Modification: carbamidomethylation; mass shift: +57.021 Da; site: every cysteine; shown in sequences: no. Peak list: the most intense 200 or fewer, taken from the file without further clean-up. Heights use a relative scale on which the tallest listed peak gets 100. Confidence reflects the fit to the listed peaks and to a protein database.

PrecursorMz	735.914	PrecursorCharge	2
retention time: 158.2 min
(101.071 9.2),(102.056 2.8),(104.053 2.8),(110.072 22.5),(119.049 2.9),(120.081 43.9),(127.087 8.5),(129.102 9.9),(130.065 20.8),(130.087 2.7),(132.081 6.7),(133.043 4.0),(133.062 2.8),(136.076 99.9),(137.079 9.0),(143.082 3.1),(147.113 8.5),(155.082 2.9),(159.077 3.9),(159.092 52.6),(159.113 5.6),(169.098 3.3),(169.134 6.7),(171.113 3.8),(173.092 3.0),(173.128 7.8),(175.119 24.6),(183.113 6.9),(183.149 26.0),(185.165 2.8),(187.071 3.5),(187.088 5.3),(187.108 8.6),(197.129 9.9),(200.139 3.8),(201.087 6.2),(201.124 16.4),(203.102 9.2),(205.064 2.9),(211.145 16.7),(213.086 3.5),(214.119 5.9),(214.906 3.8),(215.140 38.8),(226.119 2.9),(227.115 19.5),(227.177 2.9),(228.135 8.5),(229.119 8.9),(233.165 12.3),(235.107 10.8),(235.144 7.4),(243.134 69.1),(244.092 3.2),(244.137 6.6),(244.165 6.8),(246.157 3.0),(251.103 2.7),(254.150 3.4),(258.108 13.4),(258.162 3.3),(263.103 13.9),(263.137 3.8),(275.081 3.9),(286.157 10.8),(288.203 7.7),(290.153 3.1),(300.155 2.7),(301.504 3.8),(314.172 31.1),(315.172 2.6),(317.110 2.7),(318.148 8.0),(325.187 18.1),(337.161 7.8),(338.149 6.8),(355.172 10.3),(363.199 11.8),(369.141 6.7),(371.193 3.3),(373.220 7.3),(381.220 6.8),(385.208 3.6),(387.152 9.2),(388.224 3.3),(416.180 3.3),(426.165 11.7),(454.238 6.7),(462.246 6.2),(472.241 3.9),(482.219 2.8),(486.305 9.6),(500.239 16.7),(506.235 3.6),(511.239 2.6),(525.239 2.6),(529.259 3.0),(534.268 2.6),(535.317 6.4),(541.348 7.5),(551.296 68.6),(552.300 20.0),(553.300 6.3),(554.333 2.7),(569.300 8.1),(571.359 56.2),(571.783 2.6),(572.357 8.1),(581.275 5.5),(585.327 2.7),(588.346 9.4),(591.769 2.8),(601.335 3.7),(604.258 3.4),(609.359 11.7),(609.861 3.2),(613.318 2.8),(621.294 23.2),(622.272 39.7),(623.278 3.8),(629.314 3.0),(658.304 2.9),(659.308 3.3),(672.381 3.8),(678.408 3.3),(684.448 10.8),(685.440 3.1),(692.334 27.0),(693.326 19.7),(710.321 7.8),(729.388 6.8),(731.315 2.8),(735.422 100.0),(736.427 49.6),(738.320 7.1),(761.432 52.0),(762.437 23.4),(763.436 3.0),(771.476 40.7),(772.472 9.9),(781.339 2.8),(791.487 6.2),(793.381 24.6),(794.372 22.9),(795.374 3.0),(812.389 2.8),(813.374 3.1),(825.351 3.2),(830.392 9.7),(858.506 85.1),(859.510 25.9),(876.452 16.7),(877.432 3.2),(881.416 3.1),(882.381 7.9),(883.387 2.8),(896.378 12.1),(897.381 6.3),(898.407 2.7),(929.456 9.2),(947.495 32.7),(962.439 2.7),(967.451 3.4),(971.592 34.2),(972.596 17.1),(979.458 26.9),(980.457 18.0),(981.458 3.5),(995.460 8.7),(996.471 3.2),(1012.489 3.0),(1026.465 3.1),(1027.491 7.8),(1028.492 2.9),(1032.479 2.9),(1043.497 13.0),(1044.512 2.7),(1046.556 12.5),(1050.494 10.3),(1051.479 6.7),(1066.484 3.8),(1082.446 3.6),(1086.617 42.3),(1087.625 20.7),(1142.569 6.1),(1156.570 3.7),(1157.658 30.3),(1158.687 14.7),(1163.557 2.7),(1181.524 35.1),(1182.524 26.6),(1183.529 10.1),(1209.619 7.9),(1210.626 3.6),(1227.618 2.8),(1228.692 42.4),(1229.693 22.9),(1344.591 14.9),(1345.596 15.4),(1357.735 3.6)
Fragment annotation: 102.056 -> immonium E, 175.119 -> y1, 215.140 -> a2, 243.134 -> b2, 244.137 -> b2 M+1, 258.108 -> int(AAD), 288.203 -> y2, 300.155 -> int(ADL), 314.172 -> b3, 315.172 -> b3 M+1, 371.193 -> int(AADL), 385.208 -> b4, 387.152 -> int(EAAD), 472.241 -> a5, 486.305 -> y9++, 500.239 -> b5, 554.333 -> y5-NH3, 571.359 -> y5, 572.357 -> y5 M+1, 585.327 -> a6, 613.318 -> b6, 684.448 -> y6, 771.476 -> y7, 858.506 -> y8, 859.510 -> y8 M+1, 971.592 -> y9, 972.596 -> y9 M+1, 1086.617 -> y10, 1087.625 -> y10 M+1, 1157.658 -> y11, 1228.692 -> y12, 1229.693 -> y12 M+1, 1357.735 -> y13
Candidate: IEAADLSSLPSVLR, 99%
Calculated monoisotopic mass: 1469.8090 Da; Backbone bonds with an ion: 11 of 13; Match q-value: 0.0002; From protein: RING-type E3 ubiquitin transferase (TTC3, F1P0T0); Protein positions: 1642-1655; Protein's organism: Gallus gallus; Measured neutral mass: 1469.813 Da

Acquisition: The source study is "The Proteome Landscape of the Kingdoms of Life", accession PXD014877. Sample details: organism: Gallus gallus; fraction: high-pH fraction 7. The proteins were cleaved with trypsin. Instrument = Q Exactive; fragmentation = HCD.